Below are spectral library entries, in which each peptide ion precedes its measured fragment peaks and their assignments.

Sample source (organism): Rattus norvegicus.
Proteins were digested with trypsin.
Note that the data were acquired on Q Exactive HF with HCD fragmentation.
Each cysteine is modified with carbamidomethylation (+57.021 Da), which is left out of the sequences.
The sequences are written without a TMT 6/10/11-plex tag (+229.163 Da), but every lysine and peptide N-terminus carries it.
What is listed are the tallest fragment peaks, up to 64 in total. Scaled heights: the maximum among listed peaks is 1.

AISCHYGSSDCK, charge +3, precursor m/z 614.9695
1071.5872 1.00
592.8472 0.96
110.0718 0.88 imm H
230.1707 0.67 tag ion
1070.5852 0.62
255.1450 0.53
661.3542 0.49 b4
882.4211 0.49 y6
957.5511 0.45
605.8613 0.42
606.3439 0.39
331.2183 0.38
385.7141 0.37
898.4987 0.34
399.7119 0.34 b5(2+)
546.3556 0.32
216.7034 0.31
583.8062 0.30
583.3281 0.29
175.1193 0.29
218.0728 0.27
683.3681 0.25
999.5460 0.25
545.3518 0.25
216.6640 0.24
536.3071 0.24 y2
376.2749 0.23 y1
218.0953 0.22
784.4135 0.20
825.4006 0.18 y5
445.3060 0.18
136.0757 0.17 imm Y
633.3588 0.17 a4
248.1812 0.16
1045.4761 0.16 y7
897.4927 0.16
444.3040 0.16
272.1727 0.15
956.5530 0.14
463.3090 0.14
798.4119 0.13 b5
998.5396 0.13
771.4635 0.13
304.3087 0.11
176.1600 0.11
158.0918 0.11
886.5021 0.11
606.8253 0.11
582.8205 0.11
439.7161 0.11
595.3354 0.11
682.3652 0.10
534.3426 0.10
616.8395 0.10
112.0876 0.10
467.2459 0.09
592.3583 0.09
651.3297 0.09 y3
218.0526 0.09
693.3814 0.09
770.4319 0.09
738.3666 0.09 y4
885.5037 0.09
218.1229 0.09
Confidence in the match: 0.99